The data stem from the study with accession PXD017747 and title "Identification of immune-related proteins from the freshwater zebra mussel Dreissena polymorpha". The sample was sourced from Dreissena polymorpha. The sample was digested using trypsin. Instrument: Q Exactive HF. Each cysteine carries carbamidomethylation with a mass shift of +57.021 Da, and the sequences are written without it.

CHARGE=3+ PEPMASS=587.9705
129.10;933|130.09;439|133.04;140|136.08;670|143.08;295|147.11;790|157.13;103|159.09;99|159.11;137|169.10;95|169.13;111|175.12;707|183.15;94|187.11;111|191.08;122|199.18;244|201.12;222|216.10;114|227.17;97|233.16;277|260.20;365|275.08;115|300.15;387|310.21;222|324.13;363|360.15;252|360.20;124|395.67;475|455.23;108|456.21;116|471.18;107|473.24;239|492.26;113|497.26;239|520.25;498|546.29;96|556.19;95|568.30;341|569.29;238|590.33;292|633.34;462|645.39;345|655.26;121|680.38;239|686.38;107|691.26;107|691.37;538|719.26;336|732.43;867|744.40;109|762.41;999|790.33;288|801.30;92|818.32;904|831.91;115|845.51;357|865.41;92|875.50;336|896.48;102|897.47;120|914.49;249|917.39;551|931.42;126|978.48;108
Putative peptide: VSCNHGYVLSGTNIIK, 0.99
PTMs: only the fixed ones | Formula: C76H124N22O24S | Theoretical neutral mass: 1760.8880 Da | Precursor error: +1.0 ppm | Share of listed intensity explained: 41% | Backbone bonds with an ion: 9 of 15 | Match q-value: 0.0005 | Protein match: Sushi domain-containing protein (DPMN_063410, A0A9D4CBD6) | Organism: Dreissena polymorpha
What each peak is:
y(1)-H2O+ 129.10
y(1)-NH3+ 130.09
immonium C(cam) 133.04
immonium Y 136.08
y(1)+ 147.11
a(2)+ 159.11
b(2)-H2O+ 169.10
b(2)+ 187.11
y(2)+ 260.20
internal SGTN 360.15
y(6)+ 645.39
b(6)+ 655.26
y(7)+ 732.43
a(7)+ 790.33
b(7)-NH3+ 801.30
b(7)+ 818.32
y(15)++ 831.91
y(8)+ 845.51
b(8)+ 917.39
Likely also present: ADIIATGTSGIR/2 at m/z 587.83, with y(1)+ 175.12, b(3)+ 300.15, y(6)+ 590.33, y(7)+ 691.37, y(8)+ 762.41, y(9)+ 875.50